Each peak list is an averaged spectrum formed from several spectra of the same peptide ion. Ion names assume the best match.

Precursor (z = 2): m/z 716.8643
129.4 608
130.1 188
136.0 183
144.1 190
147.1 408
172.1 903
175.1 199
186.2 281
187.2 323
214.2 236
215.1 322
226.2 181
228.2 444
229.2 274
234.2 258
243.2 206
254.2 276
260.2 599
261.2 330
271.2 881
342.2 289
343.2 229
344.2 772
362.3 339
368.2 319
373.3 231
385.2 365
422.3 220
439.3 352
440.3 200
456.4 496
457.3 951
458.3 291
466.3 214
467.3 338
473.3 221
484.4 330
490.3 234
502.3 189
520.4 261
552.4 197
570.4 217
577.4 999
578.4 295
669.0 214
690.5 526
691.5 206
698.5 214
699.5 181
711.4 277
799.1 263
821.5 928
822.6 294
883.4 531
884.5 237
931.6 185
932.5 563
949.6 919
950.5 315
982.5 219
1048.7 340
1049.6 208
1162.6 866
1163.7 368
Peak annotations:
m/z 577.4: y6
m/z 821.5: y8
m/z 949.6: y9
m/z 172.1: b2
m/z 271.2: b3
m/z 1162.6: y11
m/z 690.5: y7
m/z 456.4: a5
m/z 147.1: y1
m/z 1163.7: y11 isotope
m/z 385.2: b4
m/z 1048.7: y10
m/z 362.3: y4
m/z 467.3: b5-NH3
m/z 484.4: b5
m/z 368.2: b4-NH3
m/z 950.5: y9 isotope
m/z 578.4: y6 isotope
m/z 822.6: y8 isotope
m/z 254.2: b3-NH3
m/z 234.2: y2
m/z 490.3: y5
m/z 473.3: y5-NH3
m/z 466.3: b5-H2O
m/z 1049.6: y10 isotope
m/z 243.2: a3
m/z 691.5: y7 isotope
m/z 144.1: a2
m/z 130.1: y1-NH3
m/z 931.6: y9-H2O
Peptide call: NGVNVQMISQGASK, near certain
Formula: C58H101N19O21S; Share of listed intensity explained: 53%; Residues whose order the peaks leave open: N1-G2, G11-A12

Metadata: Species of origin: Zea mays. Which fragmentation method? HCD. Low-resolution MS/MS; allow 0.5 m/z on fragment masses.